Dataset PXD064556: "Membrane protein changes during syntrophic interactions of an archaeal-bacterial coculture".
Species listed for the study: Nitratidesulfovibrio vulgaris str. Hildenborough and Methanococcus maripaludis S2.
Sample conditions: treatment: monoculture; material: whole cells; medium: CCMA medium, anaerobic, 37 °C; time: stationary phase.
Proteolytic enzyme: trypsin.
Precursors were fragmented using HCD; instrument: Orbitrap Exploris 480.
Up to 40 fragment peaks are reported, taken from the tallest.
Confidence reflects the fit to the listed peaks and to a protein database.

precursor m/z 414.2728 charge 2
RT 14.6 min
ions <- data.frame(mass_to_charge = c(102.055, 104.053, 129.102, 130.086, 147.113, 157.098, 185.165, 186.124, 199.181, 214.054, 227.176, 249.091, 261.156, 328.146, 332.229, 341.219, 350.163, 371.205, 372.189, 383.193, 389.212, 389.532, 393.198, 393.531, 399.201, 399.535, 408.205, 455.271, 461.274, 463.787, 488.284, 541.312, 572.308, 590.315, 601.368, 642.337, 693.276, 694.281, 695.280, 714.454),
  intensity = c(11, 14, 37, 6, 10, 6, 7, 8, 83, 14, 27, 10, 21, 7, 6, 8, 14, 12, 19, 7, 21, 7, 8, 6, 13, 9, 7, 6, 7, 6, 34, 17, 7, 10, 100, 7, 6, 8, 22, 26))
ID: IIIVQNK
ID confidence: possible, 50%
Competing matches: ILIVQNK, possible, 50%
The sequence fits with Ile and with Leu.
Neutral mass: 826.531 Da
Peaks accounted for (first sequence):
- 129.102: y1-H2O
- 130.086: y1-NH3
- 147.113: y1
- 199.181: a2
- 227.176: b2
- 261.156: y2
- 341.219: IVQ internal
- 371.205: y3-H2O
- 372.189: y3-NH3
- 389.212: y3
- 488.284: y4
- 601.368: y5
- 714.454: y6